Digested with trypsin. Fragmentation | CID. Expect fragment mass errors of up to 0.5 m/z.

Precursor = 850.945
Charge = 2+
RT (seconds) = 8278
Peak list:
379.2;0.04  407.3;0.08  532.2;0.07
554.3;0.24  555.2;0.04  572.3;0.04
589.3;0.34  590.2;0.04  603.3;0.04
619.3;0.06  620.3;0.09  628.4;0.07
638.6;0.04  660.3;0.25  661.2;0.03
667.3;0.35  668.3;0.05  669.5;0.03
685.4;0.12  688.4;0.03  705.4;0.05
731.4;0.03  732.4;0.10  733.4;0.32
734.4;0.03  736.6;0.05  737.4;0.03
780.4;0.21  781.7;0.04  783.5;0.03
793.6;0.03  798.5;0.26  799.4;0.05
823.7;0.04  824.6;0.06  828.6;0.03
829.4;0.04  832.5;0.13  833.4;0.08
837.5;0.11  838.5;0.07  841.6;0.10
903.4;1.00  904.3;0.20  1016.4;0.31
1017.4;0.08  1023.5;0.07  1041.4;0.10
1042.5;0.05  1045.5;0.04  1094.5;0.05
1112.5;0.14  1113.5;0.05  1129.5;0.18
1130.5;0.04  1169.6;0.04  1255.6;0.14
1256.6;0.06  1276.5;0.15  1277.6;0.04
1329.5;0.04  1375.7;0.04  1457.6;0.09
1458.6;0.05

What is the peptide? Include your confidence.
{"EPVVFLIGWAGC[+57.0215]QPK": 0.99}

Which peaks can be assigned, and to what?
407.3 → b(4)-H2O
532.2 → y(4)
554.3 → b(5)-H2O
555.2 → b(5)-H2O isotope
589.3 → y(5)
590.2 → y(5) isotope
660.3 → y(6)
661.2 → y(6) isotope
667.3 → b(6)-H2O
668.3 → b(6)-H2O isotope
685.4 → b(6)
688.4 → y(12)++
780.4 → b(7)-H2O
798.5 → b(7)
799.4 → b(7) isotope
829.4 → y(7)-NH3
837.5 → b(8)-H2O
838.5 → b(8)-H2O isotope
841.6 → parent-H2O++
903.4 → y(8)
904.3 → y(8) isotope
1016.4 → y(9)
1017.4 → y(9) isotope
1023.5 → b(9)-H2O
1041.4 → b(9)
1042.5 → b(9) isotope
1094.5 → b(10)-H2O
1112.5 → b(10)
1113.5 → b(10) isotope
1129.5 → y(10)
1130.5 → y(10) isotope
1169.6 → b(11)
1276.5 → y(11)
1277.6 → y(11) isotope
1329.5 → b(12)
1375.7 → y(12)
1457.6 → b(13)
1458.6 → b(13) isotope

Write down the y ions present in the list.
y4, y5, y6, y8, y9, y10, y11 and y12.

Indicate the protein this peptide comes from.
Transmembrane protein 53 (CGI_10024586, K1QZT6), residues 37 to 51 (not unique: other genes encoding it, 1).

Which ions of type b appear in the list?
b6, b7, b9, b10, b11, b12 and b13.